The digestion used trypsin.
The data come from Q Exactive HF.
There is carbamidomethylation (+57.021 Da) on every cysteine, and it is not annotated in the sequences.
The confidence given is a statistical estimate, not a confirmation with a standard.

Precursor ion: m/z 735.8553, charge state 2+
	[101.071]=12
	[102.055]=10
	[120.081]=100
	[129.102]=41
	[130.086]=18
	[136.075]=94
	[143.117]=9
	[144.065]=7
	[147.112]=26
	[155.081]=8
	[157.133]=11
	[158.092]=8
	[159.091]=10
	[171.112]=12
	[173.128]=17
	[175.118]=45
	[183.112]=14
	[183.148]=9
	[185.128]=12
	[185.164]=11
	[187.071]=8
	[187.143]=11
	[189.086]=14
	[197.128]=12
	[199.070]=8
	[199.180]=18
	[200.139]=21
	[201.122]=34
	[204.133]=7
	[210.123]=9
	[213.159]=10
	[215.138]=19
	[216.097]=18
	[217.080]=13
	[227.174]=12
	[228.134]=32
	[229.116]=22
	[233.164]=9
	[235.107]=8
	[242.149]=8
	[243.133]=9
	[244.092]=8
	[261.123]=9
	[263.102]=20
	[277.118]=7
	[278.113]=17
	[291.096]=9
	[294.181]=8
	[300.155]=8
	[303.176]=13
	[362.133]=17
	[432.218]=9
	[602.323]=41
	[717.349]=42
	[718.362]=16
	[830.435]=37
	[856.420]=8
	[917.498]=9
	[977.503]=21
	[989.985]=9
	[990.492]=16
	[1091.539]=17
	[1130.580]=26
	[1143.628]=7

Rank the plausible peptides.
DTYNFLDGLEQR, 0.90

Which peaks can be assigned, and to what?
120.08 imm F, 136.08 imm Y, 175.12 y1, 717.35 y6, 602.32 y5, 830.44 y7, 201.12 internal LD-CO, 229.12 internal LD, 977.50 y8, 215.14 internal LE-CO, 1091.54 y9, 362.13 b3-H2O, 278.11 internal YN, 189.09 a2, 303.18 y2, 217.08 b2, 101.07 imm Q, 171.11 internal GL, 102.06 imm E, 243.13 internal LE, 432.22 y3, 143.12 internal GL-CO, 158.09 y1-NH3, 199.07 b2-H2O, 300.16 internal GLE

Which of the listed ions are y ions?
y1, y2, y3, y5, y6, y7, y8 and y9.

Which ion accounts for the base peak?
The signal at m/z 120.081 is annotated imm F: the immonium ion of phenylalanine.